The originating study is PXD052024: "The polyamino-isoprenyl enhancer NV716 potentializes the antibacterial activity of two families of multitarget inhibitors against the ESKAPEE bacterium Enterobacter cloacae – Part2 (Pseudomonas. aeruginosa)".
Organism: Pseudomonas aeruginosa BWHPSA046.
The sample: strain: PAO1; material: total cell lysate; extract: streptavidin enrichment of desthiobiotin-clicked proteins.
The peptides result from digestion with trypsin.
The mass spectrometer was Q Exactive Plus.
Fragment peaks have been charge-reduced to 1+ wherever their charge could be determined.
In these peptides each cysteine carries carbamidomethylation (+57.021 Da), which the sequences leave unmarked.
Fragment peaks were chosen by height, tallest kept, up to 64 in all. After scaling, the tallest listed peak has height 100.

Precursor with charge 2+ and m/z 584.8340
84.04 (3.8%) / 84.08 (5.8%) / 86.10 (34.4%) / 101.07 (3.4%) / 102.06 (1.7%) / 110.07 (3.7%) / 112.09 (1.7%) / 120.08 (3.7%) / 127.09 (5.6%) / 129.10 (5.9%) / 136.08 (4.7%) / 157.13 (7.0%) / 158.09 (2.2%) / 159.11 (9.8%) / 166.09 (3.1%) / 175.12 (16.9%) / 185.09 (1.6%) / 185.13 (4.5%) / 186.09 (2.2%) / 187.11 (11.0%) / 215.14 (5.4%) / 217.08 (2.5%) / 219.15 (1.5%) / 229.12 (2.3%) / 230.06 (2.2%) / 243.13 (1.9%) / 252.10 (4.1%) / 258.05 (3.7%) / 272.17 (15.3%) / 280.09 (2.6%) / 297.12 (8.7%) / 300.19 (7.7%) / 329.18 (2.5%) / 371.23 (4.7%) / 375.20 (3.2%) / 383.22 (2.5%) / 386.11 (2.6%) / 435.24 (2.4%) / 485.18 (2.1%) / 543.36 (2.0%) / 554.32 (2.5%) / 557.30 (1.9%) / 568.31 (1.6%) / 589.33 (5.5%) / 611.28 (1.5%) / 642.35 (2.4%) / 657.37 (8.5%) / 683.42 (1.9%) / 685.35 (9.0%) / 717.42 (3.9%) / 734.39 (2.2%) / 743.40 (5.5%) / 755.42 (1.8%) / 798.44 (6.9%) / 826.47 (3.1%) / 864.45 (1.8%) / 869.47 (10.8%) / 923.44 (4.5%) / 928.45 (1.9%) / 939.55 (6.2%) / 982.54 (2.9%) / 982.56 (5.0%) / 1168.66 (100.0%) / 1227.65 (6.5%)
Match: SVIAIMK(carb)AHR
Estimated confidence: fairly high
Formula: C50H89N17O13S
Intensity explained: 56%
Bond coverage: 7 of 9
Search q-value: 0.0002
Source protein: Glyceraldehyde-3-phosphate dehydrogenase-like protein (gap2, Q02PG5)
Protein positions: 27-36
Neutral mass: 1167.653 Da
What each peak is:
- y1 +R, 175.12
- y3 +AH, 383.22
- y4 +K(carb), 554.32
- y5 +M, 685.35
- y6 +I, 798.44
- y7 +A, 869.47
- y7(2+), 435.24
- y8 +I, 982.56
- b2 +SV, 187.11
- b3 +I, 300.19
- b4 +A, 371.23
- y1-NH3, 158.09
- a2, 159.11
- p, 1168.66
- imm(L/I), 86.10
- imm(H), 110.07
- imm(R-NH3), 112.09